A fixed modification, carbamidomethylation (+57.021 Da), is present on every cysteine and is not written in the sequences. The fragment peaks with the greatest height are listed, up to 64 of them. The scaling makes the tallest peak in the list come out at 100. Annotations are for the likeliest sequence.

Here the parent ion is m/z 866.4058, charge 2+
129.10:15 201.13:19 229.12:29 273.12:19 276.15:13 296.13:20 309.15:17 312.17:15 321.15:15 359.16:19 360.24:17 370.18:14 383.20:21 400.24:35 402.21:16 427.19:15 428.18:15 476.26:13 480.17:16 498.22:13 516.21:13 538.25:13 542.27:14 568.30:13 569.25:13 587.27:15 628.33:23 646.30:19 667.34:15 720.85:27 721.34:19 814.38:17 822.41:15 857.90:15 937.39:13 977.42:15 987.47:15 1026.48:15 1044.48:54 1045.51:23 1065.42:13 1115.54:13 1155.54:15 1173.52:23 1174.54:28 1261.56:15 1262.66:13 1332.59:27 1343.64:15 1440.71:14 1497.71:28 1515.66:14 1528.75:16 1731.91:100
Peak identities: 400.24 y(3)+, 987.47 y(8)+, 1044.48 y(9)+, 1173.52 y(10)+, 587.27 y(10)++, 1343.64 y(12)+, 1440.71 y(13)+, 720.85 y(13)++, 1497.71 y(14)+, 1332.59 b(13)+, 383.20 y(3)-NH3+, 1026.48 y(9)-H2O+, 857.90 precursor-NH3++
Rank 1: AYGPGLEGGYTHEPQR - fairly high
Mods: none | Chemical formula: C76H110N22O25 | Monoisotopic mass: 1730.8012 Da | Mass error: -2.4 ppm | Explained intensity: 29% | Cleavages seen: 7 of 15 | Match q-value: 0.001 | Order not shown by the fragments: A1-Y2, G5-L6, G9-E13, P14-R16

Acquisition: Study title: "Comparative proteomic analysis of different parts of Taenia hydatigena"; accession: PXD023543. The biological source of the sample is Taenia hydatigena. The study compares the proteomes of two parts of the larval cyst (Cysticercus tenuicollis) of the canine tapeworm Taenia hydatigena: the scolex (CS) and the cyst without the scolex (CWS). The cysts were collected from the mesentery of slaughtered sheep and profiled by label-free LC-MS/MS, with selected proteins validated by Western blotting. For digestion, trypsin was used. Measurements were performed with TripleTOF 5600 as the instrument.